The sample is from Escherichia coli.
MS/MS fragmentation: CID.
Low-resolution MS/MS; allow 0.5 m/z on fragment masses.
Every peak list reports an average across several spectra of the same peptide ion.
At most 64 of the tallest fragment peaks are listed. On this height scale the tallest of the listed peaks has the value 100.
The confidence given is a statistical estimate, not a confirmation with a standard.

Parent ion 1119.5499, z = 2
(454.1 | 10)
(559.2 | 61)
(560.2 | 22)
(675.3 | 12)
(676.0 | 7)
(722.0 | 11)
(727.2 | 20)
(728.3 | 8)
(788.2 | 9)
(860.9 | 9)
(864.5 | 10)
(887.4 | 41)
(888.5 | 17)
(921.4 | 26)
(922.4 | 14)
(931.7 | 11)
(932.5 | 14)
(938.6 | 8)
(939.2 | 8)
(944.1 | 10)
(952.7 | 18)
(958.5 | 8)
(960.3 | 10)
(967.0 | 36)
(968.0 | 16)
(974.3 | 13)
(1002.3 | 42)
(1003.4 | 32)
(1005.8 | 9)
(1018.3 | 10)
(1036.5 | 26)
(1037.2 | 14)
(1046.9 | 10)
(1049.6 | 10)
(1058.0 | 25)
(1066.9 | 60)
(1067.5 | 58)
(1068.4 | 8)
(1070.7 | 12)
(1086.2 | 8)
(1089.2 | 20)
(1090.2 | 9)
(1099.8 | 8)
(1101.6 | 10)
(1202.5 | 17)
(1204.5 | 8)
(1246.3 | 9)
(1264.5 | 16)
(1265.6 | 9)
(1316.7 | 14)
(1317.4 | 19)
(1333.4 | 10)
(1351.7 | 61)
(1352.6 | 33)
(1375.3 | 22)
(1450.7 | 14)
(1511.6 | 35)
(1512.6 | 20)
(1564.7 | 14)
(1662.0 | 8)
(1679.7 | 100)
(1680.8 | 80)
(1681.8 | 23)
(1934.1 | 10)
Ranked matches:
1) DLFEGLLVSDLDGHPAPGVAES - near certain, 99%
Share of listed intensity explained: 64%; Backbone bonds with an ion: 12 of 21; From protein: Periplasmic oligopeptide-binding protein OppA (oppA, P23843); Location: 68-89; Species: Escherichia coli; Order taken from the database: D1-L6, D10-L11, P15-A16, P17-V19
Peak annotations:
(454.1 | 10) "unassigned"
(559.2 | 61) "y6"
(560.2 | 22) "y6 13C"
(675.3 | 12) "b6"
(676.0 | 7) "y14++"
(722.0 | 11) "unassigned"
(727.2 | 20) "y8"
(728.3 | 8) "y8 13C"
(788.2 | 9) "b7"
(860.9 | 9) "unassigned"
(864.5 | 10) "y9"
(887.4 | 41) "b8"
(888.5 | 17) "b8 13C"
(921.4 | 26) "y10"
(922.4 | 14) "y10 13C"
(931.7 | 11) "unassigned"
(932.5 | 14) "unassigned"
(938.6 | 8) "unassigned"
(939.2 | 8) "unassigned"
(944.1 | 10) "unassigned"
(952.7 | 18) "unassigned"
(958.5 | 8) "unassigned"
(960.3 | 10) "unassigned"
(967.0 | 36) "b19++"
(968.0 | 16) "unassigned"
(974.3 | 13) "b9"
(1002.3 | 42) "b20++"
(1003.4 | 32) "unassigned"
(1005.8 | 9) "unassigned"
(1018.3 | 10) "y11-H2O"
(1036.5 | 26) "y11"
(1037.2 | 14) "unassigned"
(1046.9 | 10) "unassigned"
(1049.6 | 10) "unassigned"
(1058.0 | 25) "unassigned"
(1066.9 | 60) "b21++"
(1067.5 | 58) "unassigned"
(1068.4 | 8) "unassigned"
(1070.7 | 12) "unassigned"
(1086.2 | 8) "unassigned"
(1089.2 | 20) "unassigned"
(1090.2 | 9) "unassigned"
(1099.8 | 8) "unassigned"
(1101.6 | 10) "unassigned"
(1202.5 | 17) "b11"
(1204.5 | 8) "unassigned"
(1246.3 | 9) "unassigned"
(1264.5 | 16) "y13"
(1265.6 | 9) "y13 13C"
(1316.7 | 14) "unassigned"
(1317.4 | 19) "b12"
(1333.4 | 10) "y14-H2O"
(1351.7 | 61) "y14"
(1352.6 | 33) "y14 13C"
(1375.3 | 22) "unassigned"
(1450.7 | 14) "y15"
(1511.6 | 35) "b14"
(1512.6 | 20) "b14 13C"
(1564.7 | 14) "unassigned"
(1662.0 | 8) "unassigned"
(1679.7 | 100) "b16"
(1680.8 | 80) "b16 13C"
(1681.8 | 23) "unassigned"
(1934.1 | 10) "unassigned"